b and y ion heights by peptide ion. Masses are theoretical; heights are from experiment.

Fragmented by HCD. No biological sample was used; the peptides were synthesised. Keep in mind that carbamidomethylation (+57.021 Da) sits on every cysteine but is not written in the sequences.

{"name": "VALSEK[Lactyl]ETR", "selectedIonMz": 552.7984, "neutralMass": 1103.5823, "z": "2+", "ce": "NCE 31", "masses": [1005.521, 934.484, 821.400, 734.368, 605.325, 503.264, 467.746, 411.204, 405.209, 371.229, 367.688, 284.197, 276.167, 175.119, 171.113], "heights": [0.273, 0.659, 1.000, 0.346, 0.128, 0.047, 0.200, 0.028, 0.113, 0.041, 0.004, 0.083, 0.250, 0.495, 0.657], "ion": ["y8", "y7", "y6", "y5", "y4", "y8++", "y7++", "y6++", "y3", "b4", "y5++", "b3", "y2", "y1", "b2"]}

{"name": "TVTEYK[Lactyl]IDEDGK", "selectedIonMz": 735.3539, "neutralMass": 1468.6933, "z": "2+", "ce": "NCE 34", "masses": [1269.584, 1168.537, 1039.494, 876.431, 676.315, 594.277, 576.277, 563.231, 520.251, 448.204, 438.719, 431.214, 319.161, 302.171, 204.134, 201.123, 147.113], "heights": [1.000, 0.302, 0.901, 0.675, 0.811, 0.261, 0.113, 0.670, 0.138, 0.366, 0.026, 0.045, 0.238, 0.175, 0.397, 0.868, 0.210], "ion": ["y10", "y9", "y8", "y7", "y6", "b5", "b9++", "y5", "y8++", "y4", "y7++", "b4", "y3", "b3", "y2", "b2", "y1"]}

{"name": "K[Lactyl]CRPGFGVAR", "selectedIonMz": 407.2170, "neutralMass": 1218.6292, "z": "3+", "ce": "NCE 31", "masses": [703.389, 671.329, 606.336, 549.314, 523.266, 517.255, 510.264, 487.747, 430.248, 402.246, 361.154, 352.198, 345.224, 336.168, 275.161, 246.156, 175.119], "heights": [0.115, 0.069, 0.052, 0.096, 0.004, 0.019, 0.029, 0.027, 0.484, 0.526, 0.012, 0.055, 0.061, 0.006, 0.055, 0.173, 1.000], "ion": ["y7", "b5", "y6", "y5", "b9++", "b3", "y9++", "b8++", "y8++", "y4", "b2", "y7++", "y3", "b5++", "y5++", "y2", "y1"]}

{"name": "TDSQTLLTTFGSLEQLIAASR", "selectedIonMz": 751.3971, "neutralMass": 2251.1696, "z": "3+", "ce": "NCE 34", "masses": [1144.632, 1087.611, 1000.579, 887.495, 759.388, 758.452, 646.304, 630.393, 517.309, 404.225, 333.188, 262.151, 217.082, 175.119], "heights": [0.510, 0.315, 0.227, 0.704, 0.193, 0.695, 0.248, 0.630, 1.000, 0.871, 0.390, 0.274, 0.201, 0.510], "ion": ["y11", "y10", "y9", "y8", "b7", "y7", "b6", "y6", "y5", "y4", "y3", "y2", "b2", "y1"]}

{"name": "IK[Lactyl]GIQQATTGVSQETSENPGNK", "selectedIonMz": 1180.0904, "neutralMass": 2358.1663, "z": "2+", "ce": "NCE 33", "masses": [1747.809, 1346.618, 1190.528, 846.395, 745.348, 529.273, 484.313, 415.230, 371.229, 314.207, 261.156, 147.113], "heights": [0.130, 0.150, 0.329, 0.178, 0.146, 0.342, 0.254, 1.000, 0.950, 0.383, 0.142, 0.094], "ion": ["y17", "y13", "y11", "y8", "y7", "y5", "b4", "y4", "b3", "b2", "y2", "y1"]}

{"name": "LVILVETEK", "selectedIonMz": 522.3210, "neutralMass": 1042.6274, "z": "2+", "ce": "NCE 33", "masses": [930.551, 831.482, 718.398, 605.314, 506.246, 377.203, 326.244, 276.155, 213.160, 147.113], "heights": [0.094, 1.000, 0.592, 0.478, 0.219, 0.244, 0.133, 0.049, 0.671, 0.165], "ion": ["y8", "y7", "y6", "y5", "y4", "y3", "b3", "y2", "b2", "y1"]}

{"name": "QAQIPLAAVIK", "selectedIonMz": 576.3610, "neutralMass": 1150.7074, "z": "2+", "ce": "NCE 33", "masses": [1023.656, 952.619, 824.560, 793.457, 722.420, 711.476, 651.382, 614.424, 501.340, 441.246, 430.302, 412.784, 359.265, 356.242, 328.162, 260.197, 200.103, 147.113], "heights": [0.040, 0.091, 0.151, 0.006, 0.023, 1.000, 0.004, 0.045, 0.083, 0.020, 0.067, 0.005, 0.068, 0.098, 0.262, 0.100, 0.168, 0.088], "ion": ["y10", "y9", "y8", "b8", "b7", "y7", "b6", "y6", "y5", "b4", "y4", "y8++", "y3", "y7++", "b3", "y2", "b2", "y1"]}

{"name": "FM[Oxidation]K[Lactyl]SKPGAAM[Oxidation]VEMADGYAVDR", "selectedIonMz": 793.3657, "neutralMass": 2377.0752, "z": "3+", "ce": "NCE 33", "masses": [1668.736, 1372.587, 1252.606, 1225.552, 1153.538, 1126.483, 1042.493, 1006.503, 997.441, 995.441, 942.435, 935.466, 866.400, 834.871, 795.363, 710.354, 691.328, 680.336, 626.807, 623.315, 582.259, 577.273, 503.755, 495.227, 468.236, 460.251, 389.214, 312.161, 295.111, 290.146, 175.119], "heights": [0.049, 0.028, 0.026, 0.285, 0.078, 0.693, 0.139, 0.080, 1.000, 0.031, 0.083, 0.053, 0.827, 0.148, 0.628, 0.057, 0.103, 0.898, 0.084, 0.073, 0.091, 0.273, 0.094, 0.227, 0.022, 0.213, 0.068, 0.108, 0.289, 0.059, 0.487], "ion": ["y16", "y12", "b11", "y11", "b10", "y10", "y19++", "b9", "y9", "b18++", "y18++", "b8", "y8", "y16++", "y7", "b5", "b12++", "y6", "b11++", "y5", "b4", "b10++", "b9++", "b3", "b8++", "y4", "y3", "y5++", "b2", "y2", "y1"]}

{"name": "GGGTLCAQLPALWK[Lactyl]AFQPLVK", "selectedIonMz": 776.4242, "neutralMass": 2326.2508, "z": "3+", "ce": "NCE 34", "masses": [1002.598, 802.482, 731.445, 456.318, 246.181, 147.113], "heights": [0.426, 0.834, 0.369, 1.000, 0.377, 0.788], "ion": ["y8", "y7", "y6", "y4", "y2", "y1"]}

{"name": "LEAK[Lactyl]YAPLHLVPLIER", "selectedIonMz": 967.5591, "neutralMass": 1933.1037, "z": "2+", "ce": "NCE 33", "masses": [1420.831, 1307.736, 1257.768, 1208.667, 1186.731, 1095.583, 1089.678, 976.594, 911.017, 846.496, 839.535, 810.977, 748.388, 726.451, 629.388, 627.382, 593.869, 514.287, 488.801, 417.246, 314.171, 304.162, 243.134, 175.119], "heights": [0.293, 0.084, 0.399, 0.084, 1.000, 0.084, 0.077, 0.206, 0.035, 0.039, 0.260, 0.058, 0.048, 0.202, 0.052, 0.514, 0.117, 0.099, 0.099, 0.042, 0.096, 0.389, 0.166, 0.213], "ion": ["y12", "b11", "y11", "b10", "y10", "b9", "y9", "y8", "y15++", "y14++", "y7", "y13++", "b6", "y6", "y11++", "y5", "y10++", "b4", "y8++", "y3", "b3", "y2", "b2", "y1"]}

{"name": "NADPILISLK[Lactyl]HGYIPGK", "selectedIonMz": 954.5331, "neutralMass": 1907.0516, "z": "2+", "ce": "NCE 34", "masses": [1607.952, 1494.795, 1397.815, 1331.732, 1284.731, 1274.710, 1171.647, 1084.615, 971.531, 804.480, 771.415, 737.419, 634.356, 624.335, 511.251, 414.271, 398.167, 301.187, 301.114, 204.134, 186.087, 147.113], "heights": [0.104, 0.061, 0.121, 0.044, 0.104, 0.039, 0.216, 0.048, 0.043, 0.046, 0.232, 0.040, 0.074, 0.148, 0.101, 0.064, 0.124, 1.000, 0.141, 0.207, 0.291, 0.330], "ion": ["y14", "b13", "y12", "b12", "y11", "b11", "y10", "y9", "y8", "y14++", "y7", "b7", "y6", "b6", "b5", "y4", "b4", "y3", "b3", "y2", "b2", "y1"]}

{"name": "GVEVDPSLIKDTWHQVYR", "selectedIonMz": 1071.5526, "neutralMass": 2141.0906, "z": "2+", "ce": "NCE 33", "masses": [1642.870, 989.495, 910.488, 888.448, 797.404, 684.320, 500.235, 385.208, 286.140, 175.119, 157.097], "heights": [0.639, 0.108, 0.439, 0.112, 0.511, 0.962, 0.188, 0.475, 1.000, 0.245, 0.829], "ion": ["y13", "y7", "b9", "y6", "b8", "b7", "b5", "b4", "b3", "y1", "b2"]}

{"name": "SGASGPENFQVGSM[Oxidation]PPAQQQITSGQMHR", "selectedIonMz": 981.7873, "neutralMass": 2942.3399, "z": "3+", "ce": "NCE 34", "masses": [1578.781, 1481.728, 1384.675, 1365.574, 1364.632, 1313.638, 1218.539, 1185.579, 1131.506, 1122.536, 1074.485, 1057.521, 1049.002, 984.973, 975.417, 935.438, 929.462, 906.928, 863.412, 847.358, 816.378, 789.894, 741.368, 715.330, 700.290, 692.841, 628.298, 586.247, 571.277, 443.218, 360.151, 312.178, 303.130, 216.098, 175.119, 145.061], "heights": [0.222, 0.118, 0.041, 0.016, 0.016, 0.097, 0.015, 0.205, 0.018, 0.021, 0.034, 0.193, 0.019, 0.030, 0.032, 0.041, 0.268, 0.012, 0.019, 0.062, 0.409, 1.000, 0.106, 0.162, 0.034, 0.012, 0.104, 0.031, 0.022, 0.066, 0.027, 0.064, 0.024, 0.083, 0.150, 0.081], "ion": ["y14", "y13", "y12", "b14", "y25++", "y11", "b13", "y10", "b12", "y20++", "b11", "y9", "y19++", "y18++", "b10", "y17++", "y8", "y16++", "y15++", "b9", "y7", "y14++", "y13++", "y6", "b8", "y12++", "y5", "b7", "y4", "y3", "b5", "y2", "b4", "b3", "y1", "b2"]}

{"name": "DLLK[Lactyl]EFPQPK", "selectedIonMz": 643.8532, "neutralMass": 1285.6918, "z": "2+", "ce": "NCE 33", "masses": [1058.588, 1043.541, 945.504, 818.429, 745.388, 671.361, 616.345, 542.318, 529.798, 473.256, 469.277, 372.224, 342.202, 244.166, 229.118, 147.113], "heights": [0.361, 0.032, 0.980, 0.036, 0.932, 0.059, 0.612, 0.089, 0.136, 0.192, 0.941, 0.041, 0.200, 1.000, 0.825, 0.196], "ion": ["y8", "b8", "y7", "b6", "y6", "b5", "y5", "b4", "y8++", "y7++", "y4", "y3", "b3", "y2", "b2", "y1"]}